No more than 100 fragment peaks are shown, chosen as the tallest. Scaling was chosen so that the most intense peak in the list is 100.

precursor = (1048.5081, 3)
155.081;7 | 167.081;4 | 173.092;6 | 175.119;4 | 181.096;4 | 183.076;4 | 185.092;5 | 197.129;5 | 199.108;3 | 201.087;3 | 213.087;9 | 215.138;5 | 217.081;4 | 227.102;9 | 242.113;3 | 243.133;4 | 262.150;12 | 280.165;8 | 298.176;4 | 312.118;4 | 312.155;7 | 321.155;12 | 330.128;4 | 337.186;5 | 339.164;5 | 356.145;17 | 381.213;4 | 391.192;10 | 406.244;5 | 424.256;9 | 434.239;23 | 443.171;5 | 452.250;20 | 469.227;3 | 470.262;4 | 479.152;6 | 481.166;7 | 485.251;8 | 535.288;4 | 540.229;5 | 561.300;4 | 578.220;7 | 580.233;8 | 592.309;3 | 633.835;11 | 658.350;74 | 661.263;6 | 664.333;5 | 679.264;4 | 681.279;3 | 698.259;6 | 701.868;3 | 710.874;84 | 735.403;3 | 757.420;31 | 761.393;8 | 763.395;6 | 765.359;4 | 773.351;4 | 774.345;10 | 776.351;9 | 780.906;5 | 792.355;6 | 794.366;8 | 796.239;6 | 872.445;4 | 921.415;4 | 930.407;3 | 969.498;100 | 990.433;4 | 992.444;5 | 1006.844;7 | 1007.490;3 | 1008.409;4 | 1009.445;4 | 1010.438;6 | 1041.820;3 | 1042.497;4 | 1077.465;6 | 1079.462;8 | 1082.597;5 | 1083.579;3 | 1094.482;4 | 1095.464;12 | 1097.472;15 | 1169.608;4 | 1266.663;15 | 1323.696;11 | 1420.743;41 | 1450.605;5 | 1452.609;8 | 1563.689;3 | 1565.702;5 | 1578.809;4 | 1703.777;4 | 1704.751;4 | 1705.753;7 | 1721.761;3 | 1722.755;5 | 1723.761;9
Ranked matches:
1) [+43.0058]-ENGHVTISESPEELGTPGPSLPDVPGIESR	99%
Elemental formula: C133H211N37O51
Precursor error: -1.0 ppm
Protein match: Reticulon-1 (RTN1, Q16799)
Residues: 130-159
Residues the ladder does not order: E1-I7, S8-E9, P11-E13, S20-L21, G26-I27
Interpreted peaks:
155.081,int PG
167.081,int SP-18
175.119,y1
181.096,int TP-18
185.092,int SP
197.129,int VP
199.108,int TP
213.087,int PD
215.138,int TI
217.081,int SE
227.102,int PE
242.113,int GPS
243.133,int EL
262.150,y2
280.165,int PSL-18
298.176,int PSL
312.155,int PDV
339.164,int PGPS
356.145,int PEE
391.192,y3
452.250,int PGPSL
469.227,int PEEL
485.251,y9(2+)
561.300,y5
633.835,y12(2+)
658.350,y6
701.868,y14-18(2+)
710.874,y14(2+)
757.420,y7
761.393,y15(2+)
774.345,b14-18(2+)
780.906,y16-18(2+)
794.366,b7
872.445,y8
969.498,y9
992.444,b9-18
1010.438,b9
1042.497,prec-18(3+)
1079.462,b10-18
1097.472,b10
1169.608,y11
1266.663,y12
1323.696,y13
1420.743,y14
1452.609,b13
1565.702,b14
1578.809,y16
1705.753,b16-18
1723.761,b16

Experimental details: The sample material stems from Homo sapiens. enzyme=trypsin. Ions fragmented via HCD.